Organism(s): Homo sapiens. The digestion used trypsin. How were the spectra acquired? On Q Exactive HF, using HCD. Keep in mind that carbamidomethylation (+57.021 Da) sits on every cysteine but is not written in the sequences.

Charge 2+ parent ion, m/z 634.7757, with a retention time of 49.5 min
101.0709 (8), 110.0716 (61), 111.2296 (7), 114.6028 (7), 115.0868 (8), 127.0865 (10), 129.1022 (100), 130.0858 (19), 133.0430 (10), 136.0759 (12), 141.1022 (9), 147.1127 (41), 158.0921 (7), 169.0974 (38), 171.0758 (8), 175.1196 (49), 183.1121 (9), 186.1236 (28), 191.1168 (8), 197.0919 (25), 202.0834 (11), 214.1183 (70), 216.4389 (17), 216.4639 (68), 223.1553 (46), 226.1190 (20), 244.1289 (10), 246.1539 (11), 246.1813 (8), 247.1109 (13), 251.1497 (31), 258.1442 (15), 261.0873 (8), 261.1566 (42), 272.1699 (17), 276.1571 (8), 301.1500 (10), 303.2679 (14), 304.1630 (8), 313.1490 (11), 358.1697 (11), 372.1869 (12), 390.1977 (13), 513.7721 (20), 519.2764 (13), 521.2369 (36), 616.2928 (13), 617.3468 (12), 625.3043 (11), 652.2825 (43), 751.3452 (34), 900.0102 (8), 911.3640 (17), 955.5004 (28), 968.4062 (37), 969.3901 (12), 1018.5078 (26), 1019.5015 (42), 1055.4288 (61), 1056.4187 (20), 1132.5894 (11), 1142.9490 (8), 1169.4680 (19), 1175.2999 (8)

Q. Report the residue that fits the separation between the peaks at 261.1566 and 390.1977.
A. For a gap of 129.0411, the match is glutamate (E), with residue mass 129.0426.

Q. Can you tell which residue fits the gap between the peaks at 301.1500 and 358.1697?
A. Taking the difference yields 57.0197, in agreement with glycine (G), residue mass 57.0215.

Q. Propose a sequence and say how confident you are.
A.
1) VNSGCVMMENK - 0.99

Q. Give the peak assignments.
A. 129.1022 = y1-H2O, 130.0858 = y1-NH3, 133.0430 = Imm-C(cam), 147.1127 = y1, 186.1236 = a2, 197.0919 = b2-NH3, 214.1183 = b2, 244.1289 = y2-NH3, 261.1566 = y2, 301.1500 = b3, 358.1697 = b4, 372.1869 = y3-H2O, 390.1977 = y3, 521.2369 = y4, 652.2825 = y5, 751.3452 = y6, 968.4062 = y8, 1055.4288 = y9, 1169.4680 = y10

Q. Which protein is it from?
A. Microtubule-actin cross-linking factor 1, isoforms 1/2/3/4/5 (MACF1, Q9UPN3), residues 5112 to 5122.